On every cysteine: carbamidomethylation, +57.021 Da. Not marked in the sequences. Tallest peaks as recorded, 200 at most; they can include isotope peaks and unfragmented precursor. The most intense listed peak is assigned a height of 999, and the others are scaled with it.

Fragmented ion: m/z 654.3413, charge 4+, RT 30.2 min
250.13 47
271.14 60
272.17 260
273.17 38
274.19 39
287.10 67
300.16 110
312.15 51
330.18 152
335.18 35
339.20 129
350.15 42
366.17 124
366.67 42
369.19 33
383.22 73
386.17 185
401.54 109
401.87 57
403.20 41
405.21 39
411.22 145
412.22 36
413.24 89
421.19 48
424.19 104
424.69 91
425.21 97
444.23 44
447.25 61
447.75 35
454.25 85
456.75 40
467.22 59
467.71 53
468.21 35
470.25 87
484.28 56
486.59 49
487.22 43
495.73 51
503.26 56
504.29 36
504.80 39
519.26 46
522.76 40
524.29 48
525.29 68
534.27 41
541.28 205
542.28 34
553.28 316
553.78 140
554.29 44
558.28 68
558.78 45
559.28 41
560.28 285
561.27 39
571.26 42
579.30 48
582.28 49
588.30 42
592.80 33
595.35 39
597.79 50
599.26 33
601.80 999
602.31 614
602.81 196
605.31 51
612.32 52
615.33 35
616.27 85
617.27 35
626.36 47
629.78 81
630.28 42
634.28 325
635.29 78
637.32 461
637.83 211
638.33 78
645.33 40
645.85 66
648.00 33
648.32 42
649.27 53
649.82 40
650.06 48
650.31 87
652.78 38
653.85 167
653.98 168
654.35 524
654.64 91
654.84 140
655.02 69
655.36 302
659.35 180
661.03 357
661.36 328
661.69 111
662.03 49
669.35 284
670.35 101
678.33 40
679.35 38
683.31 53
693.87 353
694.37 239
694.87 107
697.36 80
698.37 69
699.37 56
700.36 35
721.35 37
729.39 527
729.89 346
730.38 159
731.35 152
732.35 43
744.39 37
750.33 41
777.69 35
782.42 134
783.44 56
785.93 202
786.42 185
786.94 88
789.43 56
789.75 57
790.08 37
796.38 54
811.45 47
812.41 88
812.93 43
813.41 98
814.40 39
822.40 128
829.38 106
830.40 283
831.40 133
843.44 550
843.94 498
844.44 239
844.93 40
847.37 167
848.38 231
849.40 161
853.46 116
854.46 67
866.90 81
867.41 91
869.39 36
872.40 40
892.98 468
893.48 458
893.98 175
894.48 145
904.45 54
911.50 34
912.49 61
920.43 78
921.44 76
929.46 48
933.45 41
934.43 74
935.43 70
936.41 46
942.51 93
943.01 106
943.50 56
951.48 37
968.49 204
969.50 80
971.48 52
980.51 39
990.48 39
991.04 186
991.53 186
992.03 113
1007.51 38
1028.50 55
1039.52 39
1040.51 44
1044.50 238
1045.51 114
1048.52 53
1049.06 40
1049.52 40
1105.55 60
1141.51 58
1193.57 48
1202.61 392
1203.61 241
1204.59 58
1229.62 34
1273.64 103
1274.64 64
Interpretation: FTVGNDPVVDLALAPHDALGSAAHAR (very strong)
PTMs: none; Elemental formula: C115H180N34O36; Calculated monoisotopic mass: 2613.3299 Da; Precursor mass error: +2.3 ppm; Share of listed intensity explained: 62%; Bonds covered: 20 of 25; Source protein: Argininosuccinate lyase (argH, Q1D262); Neutral mass: 2613.336 Da; Residues the ladder does not order: F1-G4, H24-R26
Peak labels: 271.14 is internal VGN, 287.10 is internal GND, 300.16 is internal DLA, 312.15 is internal DPV, 330.18 is b3-H2O, 335.18 is y7²⁺, 350.15 is internal PHD, 369.19 is y11³⁺, 383.22 is y3, 386.17 is internal VGND, 401.54 is y12³⁺, 401.87 is y12³⁺ 13C, 405.21 is b4, 411.22 is internal DPVV, 413.24 is internal DLAL, 421.19 is internal APHD, 454.25 is y4, 486.59 is y15³⁺, 519.26 is b5, 524.29 is y16³⁺, 525.29 is y5, 553.28 is y11²⁺, 553.78 is y11²⁺ 13C, 554.29 is y11²⁺ 13C2, 592.80 is y12-H2O²⁺, 595.35 is internal PVVDLA, 601.80 is y12²⁺, 602.31 is y12²⁺ 13C, 602.81 is y12²⁺ 13C2, 612.32 is y6, 616.27 is b6-H2O, 617.27 is b6-NH3, 634.28 is b6, 635.29 is b6 13C, 637.32 is y13²⁺, 637.83 is y13²⁺ 13C, 638.33 is y13²⁺ 13C2, 661.03 is y20³⁺, 661.36 is y20³⁺ 13C, 661.69 is y20³⁺ 13C2, 662.03 is y20³⁺ 13C3, 669.35 is y7, 670.35 is y7 13C, 693.87 is y14²⁺, 694.37 is y14²⁺ 13C, 694.87 is y14²⁺ 13C2, 729.39 is y15²⁺, 729.89 is y15²⁺ 13C, 730.38 is y15²⁺ 13C2, 782.42 is y8, 785.93 is y16²⁺, 786.42 is y16²⁺ 13C, 812.41 is b8-H2O, 830.40 is b8, 831.40 is b8 13C, 843.44 is y17²⁺, 843.94 is y17²⁺ 13C, 844.44 is y17²⁺ 13C2, 853.46 is y9, 854.46 is y9 13C, 892.98 is y18²⁺, 893.48 is y18²⁺ 13C, 893.98 is y18²⁺ 13C2, 894.48 is y18²⁺ 13C3, 929.46 is b9, 942.51 is y19²⁺, 943.01 is y19²⁺ 13C, 951.48 is y10-NH3, 968.49 is y10, 969.50 is y10 13C, 991.04 is y20²⁺, 991.53 is y20²⁺ 13C, 992.03 is y20²⁺ 13C2, 1044.50 is b10, 1045.51 is b10 13C, 1105.55 is y11, 1202.61 is y12, 1203.61 is y12 13C, 1273.64 is y13, 1274.64 is y13 13C

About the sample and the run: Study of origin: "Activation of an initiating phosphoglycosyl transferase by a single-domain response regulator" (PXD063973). The sample was taken from Myxococcus xanthus DK 1622. Protease used: trypsin. Acquired on Orbitrap Exploris 480 with HCD.